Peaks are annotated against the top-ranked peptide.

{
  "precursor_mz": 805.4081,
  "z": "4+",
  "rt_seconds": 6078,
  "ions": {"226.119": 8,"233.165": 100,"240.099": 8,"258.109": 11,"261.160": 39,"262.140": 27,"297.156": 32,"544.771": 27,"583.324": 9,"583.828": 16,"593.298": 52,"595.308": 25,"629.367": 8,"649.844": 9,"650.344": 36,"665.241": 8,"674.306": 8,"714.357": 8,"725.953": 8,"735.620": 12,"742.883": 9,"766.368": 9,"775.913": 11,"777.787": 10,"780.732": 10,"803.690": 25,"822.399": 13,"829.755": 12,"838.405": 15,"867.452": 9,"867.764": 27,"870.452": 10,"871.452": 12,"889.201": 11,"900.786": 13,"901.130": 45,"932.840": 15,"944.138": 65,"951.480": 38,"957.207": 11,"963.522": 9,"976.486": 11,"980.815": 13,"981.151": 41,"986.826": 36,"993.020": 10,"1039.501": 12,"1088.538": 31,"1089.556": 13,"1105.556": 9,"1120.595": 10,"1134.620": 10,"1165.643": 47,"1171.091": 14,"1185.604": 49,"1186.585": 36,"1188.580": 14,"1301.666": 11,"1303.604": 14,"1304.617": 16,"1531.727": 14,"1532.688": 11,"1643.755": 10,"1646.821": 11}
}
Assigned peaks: 262.140 is y2 +DK, 595.308 is y5 +SFV, 838.405 is y7 +QD, 951.480 is y8 +L, 1088.538 is y9 +H, 544.771 is y9^2+, 1185.604 is y10 +P, 593.298 is y10^2+, 649.844 is y11^2+ +L, 742.883 is y13^2+ +AD, 867.764 is y21^3+, 900.786 is y22^3+ +V, 261.160 is b2 +FL, 867.452 is b13^2+, 714.357 is b6-18, 233.165 is a2, 650.344 is y11^2+ M+1
Putative IDs: {"FLQEVDFFQRYFIADLPHLQDSFVDK picked at isotope +1": "good"}
Mods: none; Explained intensity: 40%; Bond coverage: 11 of 25; From protein: Integrator complex subunit 4 (INTS4, Q96HW7); Species: Homo sapiens; Observed mass: 3217.603 Da (M+1 peak); Residues whose order the peaks leave open: F1-L2, Q3-E4, D6-I13, A14-D15, Q20-D21, S22-V24, D25-K26

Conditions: The sample is from Homo sapiens. Sample conditions: strain: U2OS; treatment: hydroxyurea; time: 2 h; extract: His10-SUMO-2 conjugate purification (denaturing). Protease: trypsin. Peptide fragmentation: HCD.